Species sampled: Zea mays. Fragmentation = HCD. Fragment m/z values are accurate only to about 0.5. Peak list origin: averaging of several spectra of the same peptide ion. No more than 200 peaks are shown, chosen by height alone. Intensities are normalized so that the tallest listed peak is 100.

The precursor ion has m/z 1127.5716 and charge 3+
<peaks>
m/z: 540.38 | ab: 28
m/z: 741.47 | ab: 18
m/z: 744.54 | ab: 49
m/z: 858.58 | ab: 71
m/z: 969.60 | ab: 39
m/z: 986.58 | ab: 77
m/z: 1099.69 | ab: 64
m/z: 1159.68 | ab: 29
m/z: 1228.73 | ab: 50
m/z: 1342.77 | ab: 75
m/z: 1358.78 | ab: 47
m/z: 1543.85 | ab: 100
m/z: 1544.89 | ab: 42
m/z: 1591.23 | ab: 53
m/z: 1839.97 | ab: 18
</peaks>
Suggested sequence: VTLGDALSMNRPSEAPPTSVEELQNLAGGADIK
Assignment confidence: 90%
Modifications: none | Formula: C143H238N40O52S | Theoretical neutral mass: 3379.6929 Da | Matched intensity: 85% | Cleavages seen: 8 of 32 | Residues whose order the peaks leave open: V1-T2, L3-S13, E14-T18, S19-E21, L26-K33
Ions assigned: 540.38 b6-NH3 | 744.54 y8 | 858.58 y9 | 969.60 y10-NH3 | 986.58 y10 | 1099.69 y11 | 1228.73 y12 | 1342.77 b13 | 1543.85 y15 | 1544.89 y15 M+1 | 1591.23 y31++